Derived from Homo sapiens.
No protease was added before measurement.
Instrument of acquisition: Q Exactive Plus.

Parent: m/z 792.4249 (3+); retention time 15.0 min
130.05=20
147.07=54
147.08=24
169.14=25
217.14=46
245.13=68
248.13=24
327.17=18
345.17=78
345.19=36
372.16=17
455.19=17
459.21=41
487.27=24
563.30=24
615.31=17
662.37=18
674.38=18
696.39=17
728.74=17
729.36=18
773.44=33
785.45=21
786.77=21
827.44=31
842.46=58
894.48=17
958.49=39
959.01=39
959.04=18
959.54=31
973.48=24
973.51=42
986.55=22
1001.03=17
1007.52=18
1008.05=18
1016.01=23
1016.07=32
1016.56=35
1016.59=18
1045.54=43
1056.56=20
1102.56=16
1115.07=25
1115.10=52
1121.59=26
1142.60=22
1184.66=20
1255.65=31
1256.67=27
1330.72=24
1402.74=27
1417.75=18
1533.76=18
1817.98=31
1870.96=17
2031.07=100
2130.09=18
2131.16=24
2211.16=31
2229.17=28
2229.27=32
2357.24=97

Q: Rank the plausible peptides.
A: LMIEQNTKSPLFMGKVVNPTQ
How sure: 99%

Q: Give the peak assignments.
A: 130.05 y1-NH3, 147.07 y1, 217.14 a2, 245.13 b2, 248.13 y2, 327.17 y3-H2O, 345.17 y3, 459.21 y4, 487.27 b4, 563.30 b10-NH3^2, 615.31 b5, 729.36 b6, 773.44 y14^2, 785.45 y7, 842.46 y8, 958.49 b8, 959.01 b17^2, 973.51 y9, 1001.03 y18-NH3^2, 1007.52 b18-NH3^2, 1045.54 b9, 1102.56 y10-H2O, 1115.10 b20^2, 1142.60 b10, 1255.65 b11, 1330.72 y12, 1402.74 b12, 1417.75 y13, 1533.76 b13, 1817.98 b16, 1870.96 y17-H2O, 2031.07 b18, 2131.16 y19, 2211.16 b20-H2O, 2229.17 b20

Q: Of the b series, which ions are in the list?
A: b2, b4, b5, b6, b8, b9, b10, b11, b12, b13, b16, b17, b18 and b20.